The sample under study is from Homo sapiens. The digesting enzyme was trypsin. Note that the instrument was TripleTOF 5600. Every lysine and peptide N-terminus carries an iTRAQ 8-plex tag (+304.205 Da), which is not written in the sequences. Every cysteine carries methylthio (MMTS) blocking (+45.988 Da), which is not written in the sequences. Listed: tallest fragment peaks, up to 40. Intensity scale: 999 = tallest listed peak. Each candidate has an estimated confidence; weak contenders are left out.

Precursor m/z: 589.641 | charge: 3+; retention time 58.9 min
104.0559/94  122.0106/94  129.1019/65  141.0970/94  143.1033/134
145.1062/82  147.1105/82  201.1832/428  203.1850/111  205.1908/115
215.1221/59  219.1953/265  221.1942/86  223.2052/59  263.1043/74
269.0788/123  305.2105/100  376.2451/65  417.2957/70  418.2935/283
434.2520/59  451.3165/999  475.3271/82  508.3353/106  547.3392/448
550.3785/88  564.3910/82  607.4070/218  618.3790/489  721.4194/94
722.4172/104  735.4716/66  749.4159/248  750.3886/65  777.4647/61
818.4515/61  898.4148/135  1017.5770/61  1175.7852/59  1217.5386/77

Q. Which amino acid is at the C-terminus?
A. Residue: lysine (K).

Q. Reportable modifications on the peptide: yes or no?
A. None.

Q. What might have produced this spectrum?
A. LEAMCFDGVK [99%]

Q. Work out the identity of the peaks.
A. [(451.3165, "y1"), (618.3790, "b3"), (547.3392, "b2"), (418.2935, "b1"), (749.4159, "b4"), (607.4070, "y3"), (898.4148, "b5"), (305.2105, "intact tag"), (721.4194, "a4"), (550.3785, "y2"), (1217.5386, "b8"), (263.1043, "internal FD")]

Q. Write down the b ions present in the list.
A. b1, b2, b3, b4, b5 and b8.

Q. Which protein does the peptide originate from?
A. Eukaryotic translation initiation factor 1A, X-chromosomal (EIF1AX, P47813), residues 47 to 56.

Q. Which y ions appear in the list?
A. y1, y2 and y3.

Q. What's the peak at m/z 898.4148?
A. m/z 898.4148 is due to b5, that is, the first 5 residues (LEAMC), charge 1+.